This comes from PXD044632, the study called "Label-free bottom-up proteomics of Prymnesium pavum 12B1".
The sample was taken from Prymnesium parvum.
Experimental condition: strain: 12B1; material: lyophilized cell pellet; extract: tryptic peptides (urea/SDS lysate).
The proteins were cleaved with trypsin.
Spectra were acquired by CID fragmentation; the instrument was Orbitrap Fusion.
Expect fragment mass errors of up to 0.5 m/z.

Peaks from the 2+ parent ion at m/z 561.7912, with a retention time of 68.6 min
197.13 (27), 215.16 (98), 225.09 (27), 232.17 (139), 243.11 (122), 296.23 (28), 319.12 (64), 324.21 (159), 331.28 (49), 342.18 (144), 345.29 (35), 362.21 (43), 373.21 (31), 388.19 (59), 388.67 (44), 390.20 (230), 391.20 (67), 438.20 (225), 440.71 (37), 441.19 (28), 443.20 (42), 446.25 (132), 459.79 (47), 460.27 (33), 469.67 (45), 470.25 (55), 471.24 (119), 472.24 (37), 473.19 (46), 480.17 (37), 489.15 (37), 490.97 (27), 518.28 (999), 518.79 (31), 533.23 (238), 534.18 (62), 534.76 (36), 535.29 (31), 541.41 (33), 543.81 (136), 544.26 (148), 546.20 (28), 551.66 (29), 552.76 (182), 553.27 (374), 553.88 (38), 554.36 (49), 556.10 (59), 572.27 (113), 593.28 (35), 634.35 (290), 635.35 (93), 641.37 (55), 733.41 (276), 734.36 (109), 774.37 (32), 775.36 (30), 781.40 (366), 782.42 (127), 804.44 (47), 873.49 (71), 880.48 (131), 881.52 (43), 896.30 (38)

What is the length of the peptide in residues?
10 residues long.

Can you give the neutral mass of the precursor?
Result 1121.568 Da; calc: (m/z − 1.00728) × 2.

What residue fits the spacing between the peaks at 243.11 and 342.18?
Observed 99.07, residue mass 99.07, matched to valine (V).

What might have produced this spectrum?
ELVFTSDVGR 99%

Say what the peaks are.
553.27 -> precursor-H2O(2+), 781.40 -> y7, 634.35 -> y6, 533.23 -> y5, 324.21 -> b3-H2O, 342.18 -> b3, 232.17 -> y2, 446.25 -> y4, 880.48 -> y8, 782.42 -> y7 iso1, 243.11 -> b2, 471.24 -> b4-H2O, 572.27 -> b5-H2O, 215.16 -> a2 or y2-NH3, 635.35 -> y6 iso1, 873.49 -> b8-H2O, 534.18 -> y5 iso1, 331.28 -> y3, 881.52 -> y8 iso1, 440.71 -> y8(2+), 472.24 -> b4-H2O iso1, 774.37 -> b7-H2O, 225.09 -> b2-H2O

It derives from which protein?
ubiquitinyl hydrolase 1 (AB1Y20_005685, A0AB34J6H3), residues 1375 to 1384 (other genes whose proteins hold it: 1).